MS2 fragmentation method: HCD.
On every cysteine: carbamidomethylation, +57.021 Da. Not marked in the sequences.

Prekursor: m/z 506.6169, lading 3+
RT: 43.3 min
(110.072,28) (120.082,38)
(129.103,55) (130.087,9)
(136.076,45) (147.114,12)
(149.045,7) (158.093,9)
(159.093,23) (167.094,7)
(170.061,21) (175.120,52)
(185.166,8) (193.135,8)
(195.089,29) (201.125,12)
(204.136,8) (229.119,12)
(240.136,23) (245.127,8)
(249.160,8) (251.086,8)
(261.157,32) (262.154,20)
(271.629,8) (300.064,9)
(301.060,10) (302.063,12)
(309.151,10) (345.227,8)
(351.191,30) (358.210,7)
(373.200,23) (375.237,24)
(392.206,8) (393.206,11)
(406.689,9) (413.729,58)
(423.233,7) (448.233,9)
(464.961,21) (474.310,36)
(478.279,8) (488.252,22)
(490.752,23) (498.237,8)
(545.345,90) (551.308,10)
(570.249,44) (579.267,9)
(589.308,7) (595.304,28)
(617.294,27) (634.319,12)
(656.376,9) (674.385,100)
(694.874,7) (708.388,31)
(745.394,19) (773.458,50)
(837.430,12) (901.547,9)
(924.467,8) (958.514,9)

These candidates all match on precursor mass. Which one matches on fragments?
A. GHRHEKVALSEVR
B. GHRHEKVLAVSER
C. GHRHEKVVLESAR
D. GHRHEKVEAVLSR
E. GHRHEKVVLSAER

D fits best. Matched b and y ions stand at 11 for A, 11 for B, 11 for C, 15 for D and 11 for E.

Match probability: 99%
Fragment ions: y1 175.120 | y2 262.154 | y3 375.237 | y4 474.310 | y5 545.345 | y6 674.385 | y7 773.458 | y8 901.547 | b2 195.089 | b3 351.191 | b4 488.252 | b5 617.294 | b5^2 309.151 | b6 745.394 | b6^2 373.200 | y1-NH3 158.093 | y2-NH3 245.127 | y3-NH3 358.210 | y6-H2O 656.376 | b7-H2O^2 413.729 | a2 167.094 | int. LS 201.125 | int. VE 229.119 | int. RHEK 551.308 | immonium H 110.072